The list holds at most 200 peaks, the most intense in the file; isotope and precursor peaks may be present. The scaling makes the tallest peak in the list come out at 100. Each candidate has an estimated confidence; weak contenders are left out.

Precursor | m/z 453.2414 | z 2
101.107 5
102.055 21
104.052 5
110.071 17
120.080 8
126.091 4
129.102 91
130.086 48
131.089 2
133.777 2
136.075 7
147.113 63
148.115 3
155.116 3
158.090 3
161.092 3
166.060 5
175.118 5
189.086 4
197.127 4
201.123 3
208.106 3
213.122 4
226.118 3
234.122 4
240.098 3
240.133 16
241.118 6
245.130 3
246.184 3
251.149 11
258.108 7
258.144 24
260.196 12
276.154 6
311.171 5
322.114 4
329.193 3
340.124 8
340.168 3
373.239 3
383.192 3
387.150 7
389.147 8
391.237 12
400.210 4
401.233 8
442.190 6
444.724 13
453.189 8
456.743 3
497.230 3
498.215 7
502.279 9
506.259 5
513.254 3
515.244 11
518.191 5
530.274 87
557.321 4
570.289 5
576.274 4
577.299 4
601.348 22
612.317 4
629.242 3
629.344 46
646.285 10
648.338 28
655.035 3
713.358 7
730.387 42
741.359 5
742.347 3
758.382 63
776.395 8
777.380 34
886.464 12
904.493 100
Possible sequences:
  KEAADMLK	firm
Modifications: none
Formula: C38H68N10O13S
Monoisotopic mass: 904.4688 Da
Explained intensity: 44%
Cleavages seen: 7 of 7
Residues the ladder does not order: none
Fragment ions: a1+ (101.107) | imm. E (102.055) | imm. M (104.052) | y1-H2O+ (129.102) | y1-NH3+ (130.086) | y1-NH3+ M+1 (131.089) | y1+ (147.113) | y1+ M+1 (148.115) | b2-H2O+ (240.133) | b2-NH3+ (241.118) | int AAD (258.108) | b2+ (258.144) | y2+ (260.196) | b3-H2O+ (311.171) | b4-NH3+ (383.192) | int EAAD (387.150) | int AADM (389.147) | y3+ (391.237) | p-NH3++ (444.724) | b5-H2O+ (497.230) | b5-NH3+ (498.215) | y4+ (506.259) | b5+ (515.244) | y5+ (577.299) | b6+ (646.285) | y6+ (648.338) | b7-H2O+ (741.359) | b7-NH3+ (742.347) | y7+ (777.380)

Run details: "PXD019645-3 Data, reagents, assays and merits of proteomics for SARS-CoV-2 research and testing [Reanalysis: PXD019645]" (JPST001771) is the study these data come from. The digesting enzyme was trypsin. Instrument | Orbitrap Fusion Lumos.